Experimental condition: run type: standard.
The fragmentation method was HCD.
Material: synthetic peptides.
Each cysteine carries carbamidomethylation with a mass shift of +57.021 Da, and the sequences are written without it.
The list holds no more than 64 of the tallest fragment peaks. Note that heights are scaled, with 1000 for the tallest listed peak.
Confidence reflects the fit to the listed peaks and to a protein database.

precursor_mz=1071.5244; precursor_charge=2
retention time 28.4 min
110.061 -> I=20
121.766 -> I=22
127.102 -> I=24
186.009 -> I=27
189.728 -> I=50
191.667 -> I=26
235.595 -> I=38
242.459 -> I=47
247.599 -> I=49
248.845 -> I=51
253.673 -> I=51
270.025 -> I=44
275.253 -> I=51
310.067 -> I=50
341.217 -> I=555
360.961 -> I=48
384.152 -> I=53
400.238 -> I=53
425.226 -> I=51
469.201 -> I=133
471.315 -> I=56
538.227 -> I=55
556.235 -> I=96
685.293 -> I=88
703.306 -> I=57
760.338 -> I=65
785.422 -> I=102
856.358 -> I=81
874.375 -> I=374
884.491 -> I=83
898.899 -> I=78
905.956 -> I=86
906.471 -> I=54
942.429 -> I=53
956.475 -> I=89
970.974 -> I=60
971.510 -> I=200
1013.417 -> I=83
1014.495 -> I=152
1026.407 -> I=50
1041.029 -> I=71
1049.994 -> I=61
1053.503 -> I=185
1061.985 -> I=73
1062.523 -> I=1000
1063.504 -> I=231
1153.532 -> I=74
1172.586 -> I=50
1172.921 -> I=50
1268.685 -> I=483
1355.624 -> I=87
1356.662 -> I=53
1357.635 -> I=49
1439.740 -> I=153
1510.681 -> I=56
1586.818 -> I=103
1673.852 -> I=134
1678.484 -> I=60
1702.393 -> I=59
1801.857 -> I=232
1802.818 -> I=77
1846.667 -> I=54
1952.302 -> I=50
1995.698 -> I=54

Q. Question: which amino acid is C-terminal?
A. Lysine (K).

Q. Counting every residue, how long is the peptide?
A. The peptide is 20 residues long.

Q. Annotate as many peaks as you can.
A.
341.22 y3 +PPK
785.42 y7
884.49 y8 +V
971.51 y9 +S
1268.69 y12 +PSI
1439.74 y14 +GN
1586.82 y15 +F
1673.85 y16 +S
905.96 y17^2 +H
956.48 y18^2 +T
469.20 b4
556.24 b5 +S
703.31 b6 +F
760.34 b7 +G
874.38 b8 +N
1357.64 b13
1801.86 b17
538.23 b5-H2O
685.29 b6-H2O
856.36 b8-H2O
1153.53 b11-H2O
1062.52 parent-H2O^2

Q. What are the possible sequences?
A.
1) ETTHSFGNPSISVSTQQPPK (0.99)

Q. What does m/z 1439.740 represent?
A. m/z 1439.740 is identified as y14, representing the last 14 residues (GNPSISVSTQQPPK), charge 1+.

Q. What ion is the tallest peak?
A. m/z: 1062.523 | Ion: parent-H2O^2 | Description: the whole peptide after loss of water

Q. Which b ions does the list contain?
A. b4, b5, b6, b7, b8, b13 and b17.

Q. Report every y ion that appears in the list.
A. y3, y7, y8, y9, y12, y14, y15, y16, y17 and y18.